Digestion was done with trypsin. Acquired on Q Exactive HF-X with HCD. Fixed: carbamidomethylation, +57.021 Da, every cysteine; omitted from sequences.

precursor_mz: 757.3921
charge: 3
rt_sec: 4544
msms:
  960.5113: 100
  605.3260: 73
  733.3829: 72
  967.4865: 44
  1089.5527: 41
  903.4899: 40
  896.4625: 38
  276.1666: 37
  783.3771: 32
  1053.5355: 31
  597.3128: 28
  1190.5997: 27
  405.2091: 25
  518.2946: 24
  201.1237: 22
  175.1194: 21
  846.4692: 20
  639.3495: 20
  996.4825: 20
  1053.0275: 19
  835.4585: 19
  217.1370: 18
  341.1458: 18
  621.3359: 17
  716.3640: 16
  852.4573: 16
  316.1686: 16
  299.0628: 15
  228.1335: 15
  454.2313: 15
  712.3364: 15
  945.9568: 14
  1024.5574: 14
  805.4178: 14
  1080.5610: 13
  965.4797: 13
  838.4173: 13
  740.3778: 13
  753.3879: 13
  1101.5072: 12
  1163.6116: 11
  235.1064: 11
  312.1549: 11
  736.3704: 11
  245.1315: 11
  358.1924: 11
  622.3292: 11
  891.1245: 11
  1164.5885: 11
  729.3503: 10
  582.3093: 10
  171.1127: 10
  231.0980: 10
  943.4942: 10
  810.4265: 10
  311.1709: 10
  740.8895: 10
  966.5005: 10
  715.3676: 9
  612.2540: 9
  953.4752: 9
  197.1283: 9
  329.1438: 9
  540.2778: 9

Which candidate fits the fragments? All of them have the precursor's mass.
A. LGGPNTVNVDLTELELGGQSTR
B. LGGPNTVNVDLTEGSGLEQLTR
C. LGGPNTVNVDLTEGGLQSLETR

C (LGGPNTVNVDLTEGGLQSLETR).

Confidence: firm, 99%
Fragment annotation:
960.5113: y9
605.3260: y5
733.3829: y6
967.4865: b10
1089.5527: y10
903.4899: y8
276.1666: y2
1190.5997: y11
405.2091: y3
518.2946: y4
201.1237: internal TV
175.1194: y1
846.4692: y7
639.3495: b7
621.3359: b7-H2O
716.3640: y6-NH3
852.4573: b9
228.1335: b3
1080.5610: b11
753.3879: b8
1163.6116: b12-H2O
358.1924: y6-H2O++
1164.5885: b12-NH3
171.1127: b2
231.0980: internal TE
715.3676: y6-H2O
329.1438: internal NVD
540.2778: b6